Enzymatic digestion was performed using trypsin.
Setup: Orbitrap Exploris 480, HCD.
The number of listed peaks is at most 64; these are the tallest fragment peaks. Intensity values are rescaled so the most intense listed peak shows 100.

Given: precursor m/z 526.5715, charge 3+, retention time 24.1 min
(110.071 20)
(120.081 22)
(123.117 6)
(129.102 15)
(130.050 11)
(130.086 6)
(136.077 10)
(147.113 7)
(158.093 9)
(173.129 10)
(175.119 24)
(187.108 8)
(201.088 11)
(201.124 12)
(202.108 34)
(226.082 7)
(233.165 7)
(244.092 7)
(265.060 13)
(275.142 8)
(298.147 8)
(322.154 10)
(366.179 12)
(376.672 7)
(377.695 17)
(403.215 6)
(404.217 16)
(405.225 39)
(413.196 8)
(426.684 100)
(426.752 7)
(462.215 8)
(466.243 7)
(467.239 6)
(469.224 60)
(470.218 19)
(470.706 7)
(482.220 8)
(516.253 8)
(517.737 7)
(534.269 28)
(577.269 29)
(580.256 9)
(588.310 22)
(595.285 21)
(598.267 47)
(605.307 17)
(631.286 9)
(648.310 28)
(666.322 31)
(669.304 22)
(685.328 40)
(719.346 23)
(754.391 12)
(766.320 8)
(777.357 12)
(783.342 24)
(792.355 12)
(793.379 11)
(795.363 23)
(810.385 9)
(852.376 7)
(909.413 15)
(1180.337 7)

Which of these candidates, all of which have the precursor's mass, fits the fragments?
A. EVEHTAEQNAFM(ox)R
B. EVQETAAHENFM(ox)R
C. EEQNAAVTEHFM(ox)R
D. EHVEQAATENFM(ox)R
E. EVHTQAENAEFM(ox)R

EVHTQAENAEFM(ox)R, option E.

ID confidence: 0.99
Assigned peaks: 110.07 = immonium H | 120.08 = immonium F | 158.09 = y1-NH3 | 175.12 = y1 | 201.09 = internal AE | 201.12 = a2 | 226.08 = internal EN-H2O | 244.09 = internal EN | 298.15 = b5++ | 322.15 = y2 | 366.18 = b3 | 405.23 = y3-CH4SO | 466.24 = internal VHTQ | 469.22 = y3 | 534.27 = y4-CH4SO | 577.27 = b5-H2O | 580.26 = y4-H2O | 595.29 = b5 | 598.27 = y4 | 605.31 = y5-CH4SO | 648.31 = b6-H2O | 666.32 = b6 | 669.30 = y5 | 719.35 = y6-CH4SO | 766.32 = y6-NH3 | 777.36 = b7-H2O | 783.34 = y6 | 795.36 = b7 | 909.41 = b8